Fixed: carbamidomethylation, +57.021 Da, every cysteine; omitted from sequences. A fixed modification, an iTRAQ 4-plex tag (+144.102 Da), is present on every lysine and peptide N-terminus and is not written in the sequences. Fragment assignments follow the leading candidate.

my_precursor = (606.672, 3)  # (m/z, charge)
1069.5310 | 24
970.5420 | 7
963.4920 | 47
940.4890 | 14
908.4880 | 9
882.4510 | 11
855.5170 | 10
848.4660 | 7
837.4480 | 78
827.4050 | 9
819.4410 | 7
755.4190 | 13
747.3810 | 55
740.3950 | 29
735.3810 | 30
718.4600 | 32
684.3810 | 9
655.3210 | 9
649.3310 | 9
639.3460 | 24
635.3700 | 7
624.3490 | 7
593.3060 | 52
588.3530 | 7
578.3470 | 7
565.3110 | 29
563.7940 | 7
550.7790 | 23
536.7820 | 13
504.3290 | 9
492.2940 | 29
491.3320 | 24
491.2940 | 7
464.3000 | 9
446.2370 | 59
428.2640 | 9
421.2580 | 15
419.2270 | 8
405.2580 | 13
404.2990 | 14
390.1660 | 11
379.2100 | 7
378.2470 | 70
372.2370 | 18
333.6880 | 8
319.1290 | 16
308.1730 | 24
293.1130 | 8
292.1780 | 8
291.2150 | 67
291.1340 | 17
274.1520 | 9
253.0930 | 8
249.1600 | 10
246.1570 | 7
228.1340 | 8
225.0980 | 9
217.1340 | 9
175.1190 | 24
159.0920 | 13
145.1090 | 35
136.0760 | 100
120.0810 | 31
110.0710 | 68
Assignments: 291.2150 = y1, 378.2470 = y2, 491.3320 = y3, 718.4600 = y5, 855.5170 = y6, 428.2640 = y6++, 970.5420 = y7, 308.1730 = b1, 421.2580 = b2, 492.2940 = b3, 735.3810 = b5, 848.4660 = b6, 963.4920 = b7, 550.7790 = b8++, 588.3530 = y4-NH3, 464.3000 = a3, 225.0980 = int. DH-CO, 228.1340 = int. LN, 253.0930 = int. DH, 110.0710 = imm. H, 136.0760 = imm. Y, 145.1090 = intact tag
Assignment: YIADQLDHLNISK (0.99)
Modified residues: only the fixed ones | Molecular formula: C76[13C]6H132N20[15N]2O24 | Intensity explained: 47% | From protein: Large ribosomal subunit protein mL63 (Mrpl57, Q9CQF8) | Protein positions: 87-99 | Species: Mus musculus | Residues whose order the peaks leave open: D4-Q5, L9-N10

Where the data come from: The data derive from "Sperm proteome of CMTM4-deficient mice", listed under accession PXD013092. The sample is from Mus musculus. Recorded for this sample: material: sperm; itraq mix: Cmtm4 knockout and wild type. Digestion of the proteins employed trypsin. What were the spectra measured on? Q Exactive.